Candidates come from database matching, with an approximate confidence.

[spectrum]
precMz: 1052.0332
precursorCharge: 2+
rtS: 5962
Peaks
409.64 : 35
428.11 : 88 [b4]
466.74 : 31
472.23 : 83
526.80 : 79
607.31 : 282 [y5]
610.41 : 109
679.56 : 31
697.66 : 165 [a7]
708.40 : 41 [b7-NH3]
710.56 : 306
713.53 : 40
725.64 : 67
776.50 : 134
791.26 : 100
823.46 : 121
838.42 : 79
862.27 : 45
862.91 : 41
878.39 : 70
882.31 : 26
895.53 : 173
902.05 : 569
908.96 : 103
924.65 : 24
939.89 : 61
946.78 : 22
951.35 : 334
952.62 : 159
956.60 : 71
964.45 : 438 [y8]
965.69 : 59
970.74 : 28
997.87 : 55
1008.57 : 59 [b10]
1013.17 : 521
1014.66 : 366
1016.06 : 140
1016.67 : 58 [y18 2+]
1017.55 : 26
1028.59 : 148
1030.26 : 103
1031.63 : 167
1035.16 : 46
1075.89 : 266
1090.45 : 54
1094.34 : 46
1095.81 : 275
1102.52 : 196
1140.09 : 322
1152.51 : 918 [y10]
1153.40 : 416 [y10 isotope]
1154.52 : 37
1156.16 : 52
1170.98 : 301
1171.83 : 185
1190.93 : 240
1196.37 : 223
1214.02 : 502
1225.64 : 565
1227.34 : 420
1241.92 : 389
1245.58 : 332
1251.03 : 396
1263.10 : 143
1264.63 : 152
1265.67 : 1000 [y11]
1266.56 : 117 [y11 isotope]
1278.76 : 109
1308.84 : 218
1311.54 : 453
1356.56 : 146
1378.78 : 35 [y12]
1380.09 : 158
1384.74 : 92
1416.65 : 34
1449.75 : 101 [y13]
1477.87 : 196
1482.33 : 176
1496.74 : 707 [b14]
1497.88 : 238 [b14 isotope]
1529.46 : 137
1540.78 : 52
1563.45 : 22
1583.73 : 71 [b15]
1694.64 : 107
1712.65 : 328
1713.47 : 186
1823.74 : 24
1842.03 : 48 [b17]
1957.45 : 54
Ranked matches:
- ALQDIIAILGMDELSEEDK 99%
Modifications: none
Molecular formula: C90H151N21O34S
Theoretical neutral mass: 2102.0453 Da
Precursor error: +3.1 ppm
Share of listed intensity explained: 28%
Backbone bonds with an ion: 11 of 18
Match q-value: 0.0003
Source protein: ATP synthase subunit beta (atpD, B5ZSN7)
Residues: 385-403
Neutral mass: 2102.052 Da
Order not fixed by the main ion series: L2-D4, D12-L14, D18-K19

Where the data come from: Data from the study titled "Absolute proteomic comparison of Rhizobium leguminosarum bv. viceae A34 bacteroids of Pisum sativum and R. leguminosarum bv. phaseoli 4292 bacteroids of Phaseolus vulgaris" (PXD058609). Bacteroid proteomes of near isogenic Rhizobium leguminosarum strains were compared between pea nodules (bv. viciae A34) and common bean nodules (bv. phaseoli 4292). Absolute protein abundance was measured with a Hi3 spike-in standard, using three biological replicates each run three times. Sample conditions: material: root nodule bacteroids. Protein digestion was performed with trypsin. MS instrument: LTQ Orbitrap | fragmentation: CID. The fragment scans are low resolution (about ±0.5 m/z).